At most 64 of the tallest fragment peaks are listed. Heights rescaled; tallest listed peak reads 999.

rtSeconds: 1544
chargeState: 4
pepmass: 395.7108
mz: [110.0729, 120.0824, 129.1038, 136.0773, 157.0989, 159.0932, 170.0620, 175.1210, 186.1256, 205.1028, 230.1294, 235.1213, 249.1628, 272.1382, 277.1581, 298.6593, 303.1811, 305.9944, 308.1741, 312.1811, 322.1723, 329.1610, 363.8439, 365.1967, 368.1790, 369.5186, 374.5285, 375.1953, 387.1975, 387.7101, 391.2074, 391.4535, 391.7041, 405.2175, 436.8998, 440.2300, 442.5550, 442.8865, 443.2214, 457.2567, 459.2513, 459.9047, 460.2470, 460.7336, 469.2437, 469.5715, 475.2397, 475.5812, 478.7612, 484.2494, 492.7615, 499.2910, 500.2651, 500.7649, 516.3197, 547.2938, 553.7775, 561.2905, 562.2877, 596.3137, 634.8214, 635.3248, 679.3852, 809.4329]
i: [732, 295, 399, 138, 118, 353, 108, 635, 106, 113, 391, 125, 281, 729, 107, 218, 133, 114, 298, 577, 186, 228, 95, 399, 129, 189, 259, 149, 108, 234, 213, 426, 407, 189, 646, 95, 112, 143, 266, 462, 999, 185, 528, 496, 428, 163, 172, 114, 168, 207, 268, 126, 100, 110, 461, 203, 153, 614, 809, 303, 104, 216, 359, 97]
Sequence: RDGKWQIVHFHR selected as M+1 (prob. 0.75) / RDGKWQ(deam)IVHFHR (prob. 0.10)
Deamidation and a 13C precursor both add about 1 Da.
Neutral mass: 1578.814 Da (M+1 peak)
Annotated peaks (best match): [(175.1210, "y1"), (312.1811, "y2"), (459.2513, "y3"), (230.1294, "y3++"), (596.3137, "y4"), (298.6593, "y4++"), (272.1382, "b2"), (329.1610, "b3"), (457.2567, "b4"), (322.1723, "b5++"), (440.2300, "b4-NH3"), (500.2651, "internal-GKWQ"), (110.0729, "H immonium"), (120.0824, "F immonium"), (159.0932, "W immonium")]

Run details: Species sampled: Homo sapiens. Protein digestion was performed with trypsin. Fragmentation by HCD.